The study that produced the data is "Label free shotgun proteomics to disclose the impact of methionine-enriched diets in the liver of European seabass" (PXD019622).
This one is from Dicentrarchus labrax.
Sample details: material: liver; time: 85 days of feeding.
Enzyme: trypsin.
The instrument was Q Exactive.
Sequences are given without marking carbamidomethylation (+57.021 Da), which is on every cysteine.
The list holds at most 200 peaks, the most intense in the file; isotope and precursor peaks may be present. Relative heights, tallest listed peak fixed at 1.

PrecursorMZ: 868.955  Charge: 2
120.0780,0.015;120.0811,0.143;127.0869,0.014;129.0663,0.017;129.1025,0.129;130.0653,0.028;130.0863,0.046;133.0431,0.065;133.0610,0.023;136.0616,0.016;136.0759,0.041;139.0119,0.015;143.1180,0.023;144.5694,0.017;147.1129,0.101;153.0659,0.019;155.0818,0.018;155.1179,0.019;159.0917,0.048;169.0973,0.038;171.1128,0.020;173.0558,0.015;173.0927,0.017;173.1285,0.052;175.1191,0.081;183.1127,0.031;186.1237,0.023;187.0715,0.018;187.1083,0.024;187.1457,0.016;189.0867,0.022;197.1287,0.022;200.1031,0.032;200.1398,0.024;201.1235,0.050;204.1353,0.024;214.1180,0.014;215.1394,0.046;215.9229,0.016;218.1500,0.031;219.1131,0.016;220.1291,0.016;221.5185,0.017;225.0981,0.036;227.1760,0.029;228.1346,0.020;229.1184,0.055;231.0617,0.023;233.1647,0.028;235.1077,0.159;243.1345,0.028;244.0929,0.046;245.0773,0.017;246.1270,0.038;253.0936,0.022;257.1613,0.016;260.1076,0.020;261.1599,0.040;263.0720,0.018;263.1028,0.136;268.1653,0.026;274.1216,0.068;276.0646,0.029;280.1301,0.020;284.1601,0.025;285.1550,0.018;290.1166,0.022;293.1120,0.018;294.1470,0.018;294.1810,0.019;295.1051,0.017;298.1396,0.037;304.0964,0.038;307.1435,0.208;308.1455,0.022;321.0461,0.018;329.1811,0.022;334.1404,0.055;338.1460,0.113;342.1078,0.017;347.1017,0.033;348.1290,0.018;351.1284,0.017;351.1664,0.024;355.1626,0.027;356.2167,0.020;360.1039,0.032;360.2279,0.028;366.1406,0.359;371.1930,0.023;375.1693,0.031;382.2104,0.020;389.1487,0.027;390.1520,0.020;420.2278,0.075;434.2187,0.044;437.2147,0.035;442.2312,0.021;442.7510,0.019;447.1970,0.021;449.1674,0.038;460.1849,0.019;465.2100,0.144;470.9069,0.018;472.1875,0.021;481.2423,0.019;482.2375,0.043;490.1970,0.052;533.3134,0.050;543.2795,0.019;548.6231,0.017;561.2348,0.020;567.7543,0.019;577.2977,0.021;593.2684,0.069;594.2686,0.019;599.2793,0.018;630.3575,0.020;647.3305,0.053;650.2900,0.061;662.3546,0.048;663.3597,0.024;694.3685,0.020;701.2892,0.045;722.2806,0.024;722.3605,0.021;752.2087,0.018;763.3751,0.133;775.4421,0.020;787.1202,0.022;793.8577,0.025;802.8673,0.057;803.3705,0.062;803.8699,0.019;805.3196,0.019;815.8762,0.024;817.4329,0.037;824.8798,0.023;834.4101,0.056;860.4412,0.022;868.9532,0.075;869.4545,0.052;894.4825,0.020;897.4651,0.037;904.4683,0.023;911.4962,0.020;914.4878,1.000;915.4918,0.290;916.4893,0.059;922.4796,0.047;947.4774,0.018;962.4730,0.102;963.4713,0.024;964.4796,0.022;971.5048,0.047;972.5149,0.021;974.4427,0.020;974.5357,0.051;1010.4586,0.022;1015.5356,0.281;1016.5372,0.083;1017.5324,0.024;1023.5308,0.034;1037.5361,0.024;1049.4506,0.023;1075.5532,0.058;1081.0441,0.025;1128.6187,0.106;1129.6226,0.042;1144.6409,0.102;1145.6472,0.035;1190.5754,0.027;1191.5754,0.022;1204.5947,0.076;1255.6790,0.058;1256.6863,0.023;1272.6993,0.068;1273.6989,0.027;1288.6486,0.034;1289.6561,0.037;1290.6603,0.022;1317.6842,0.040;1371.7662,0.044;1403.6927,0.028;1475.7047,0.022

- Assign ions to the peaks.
  147.1129 → y1
307.1435 → y2
420.2278 → y3
533.3134 → y4
662.3546 → y5
775.4421 → y6
974.5357 → y8
1144.6409 → y10
1272.6993 → y11
1371.7662 → y12
366.1406 → b3
465.2100 → b4
593.2684 → b5
650.2900 → b6
763.3751 → b7
834.4101 → b8
962.4730 → b9
1075.5532 → b10
1204.5947 → b11
1317.6842 → b12
129.1025 → y1-H2O
130.0863 → y1-NH3
290.1166 → y2-NH3
1255.6790 → y11-NH3
348.1290 → b3-H2O
447.1970 → b4-H2O
338.1460 → a3
437.2147 → a4
860.4412 → precursor-NH3 2+
868.9532 → precursor 2+
285.1550 → int VQG
356.2167 → int LEI
371.1930 → int QLE
442.2312 → int AQLE
133.0431 → imm(C(cam))
308.1455 → y2 isotope
594.2686 → b5 isotope
663.3597 → y5 isotope
869.4545 → precursor 2+ isotope
963.4713 → b9 isotope
964.4796 → b9 2nd isotope
1145.6472 → y10 isotope
1256.6863 → y11-NH3 isotope
1273.6989 → y11 isotope

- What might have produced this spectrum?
  [+42.0106]-ADHVQGLAQLEILCK
Reliability: 99%

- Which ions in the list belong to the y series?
  y1, y2, y3, y4, y5, y6, y8, y10, y11 and y12.

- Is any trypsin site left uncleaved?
  There are none.

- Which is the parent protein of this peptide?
  Exportin 7 (A0A8C4DX40), residues 2 to 16.